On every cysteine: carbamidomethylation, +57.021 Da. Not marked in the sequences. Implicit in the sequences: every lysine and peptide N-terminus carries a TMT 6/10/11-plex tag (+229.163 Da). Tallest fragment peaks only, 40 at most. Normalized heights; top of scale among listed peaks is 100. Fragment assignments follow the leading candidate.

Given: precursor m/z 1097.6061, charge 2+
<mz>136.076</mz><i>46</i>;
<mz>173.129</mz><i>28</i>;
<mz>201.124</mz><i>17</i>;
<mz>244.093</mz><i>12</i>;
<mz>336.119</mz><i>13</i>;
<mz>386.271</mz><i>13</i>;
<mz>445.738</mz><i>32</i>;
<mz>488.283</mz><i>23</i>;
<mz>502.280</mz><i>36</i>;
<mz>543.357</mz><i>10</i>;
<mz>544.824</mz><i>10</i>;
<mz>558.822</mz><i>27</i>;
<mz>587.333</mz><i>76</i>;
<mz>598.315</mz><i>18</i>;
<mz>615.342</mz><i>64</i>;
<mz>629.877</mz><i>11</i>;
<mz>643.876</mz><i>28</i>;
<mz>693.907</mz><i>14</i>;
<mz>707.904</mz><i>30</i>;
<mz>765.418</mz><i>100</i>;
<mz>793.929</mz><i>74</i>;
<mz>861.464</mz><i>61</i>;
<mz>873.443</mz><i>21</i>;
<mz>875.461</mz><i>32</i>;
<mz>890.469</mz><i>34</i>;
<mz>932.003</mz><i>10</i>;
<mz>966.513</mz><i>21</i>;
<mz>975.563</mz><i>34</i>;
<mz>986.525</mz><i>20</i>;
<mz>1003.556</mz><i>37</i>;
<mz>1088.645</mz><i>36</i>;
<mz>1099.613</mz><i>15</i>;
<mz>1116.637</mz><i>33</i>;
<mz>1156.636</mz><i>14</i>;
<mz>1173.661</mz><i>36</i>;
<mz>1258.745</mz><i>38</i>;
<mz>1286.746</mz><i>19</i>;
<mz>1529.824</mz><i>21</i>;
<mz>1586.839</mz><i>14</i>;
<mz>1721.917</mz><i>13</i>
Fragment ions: 386.27 (b1 +R) | 615.34 (b3 +ND) | 890.47 (b5 +FQ) | 1003.56 (b6 +L) | 1116.64 (b7 +I) | 1173.66 (b8 +G) | 587.33 (b8++) | 1286.75 (b9 +I) | 643.88 (b9++) | 707.90 (b10++ +Q) | 1529.82 (b11 +D) | 765.42 (b11++) | 1586.84 (b12 +G) | 793.93 (b12++) | 875.46 (b13++ +Y) | 932.00 (b14++ +L) | 598.32 (b3-NH3) | 873.44 (b5-NH3) | 986.53 (b6-NH3) | 1099.61 (b7-NH3) | 1156.64 (b8-NH3) | 966.51 (b15-H2O++) | 975.56 (a6) | 1088.65 (a7) | 1258.75 (a9) | 173.13 (LS-CO internal) | 201.12 (LS internal) | 244.09 (QD internal) | 336.12 (DGY internal) | 136.08 (immonium Y)
Sequence: RNDFQLIGIQDGYLSLL
Confidence: confident
Calculated monoisotopic mass: 2193.1997 Da | Intensity explained: 80% | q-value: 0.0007 | Precursor neutral mass: 2193.198 Da | Peptide ends: one end was not made by the enzyme | Order not shown by the fragments: N2-D3, F4-Q5, S15-L17

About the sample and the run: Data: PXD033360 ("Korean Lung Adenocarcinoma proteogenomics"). The origin of the sample is Homo sapiens. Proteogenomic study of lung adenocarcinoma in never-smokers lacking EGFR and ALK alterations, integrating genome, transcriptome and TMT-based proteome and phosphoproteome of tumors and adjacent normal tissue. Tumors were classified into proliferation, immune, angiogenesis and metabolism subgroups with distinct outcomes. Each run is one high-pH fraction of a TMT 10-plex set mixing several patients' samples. Sample conditions: material: lung tissue; clinical group: never-smoker lung adenocarcinoma without EGFR or ALK alteration; extract: tryptic peptides, high-pH reversed-phase fraction, global proteome; fraction: 5. Proteolysis was carried out with trypsin. Instrument: Q Exactive; fragmentation: HCD.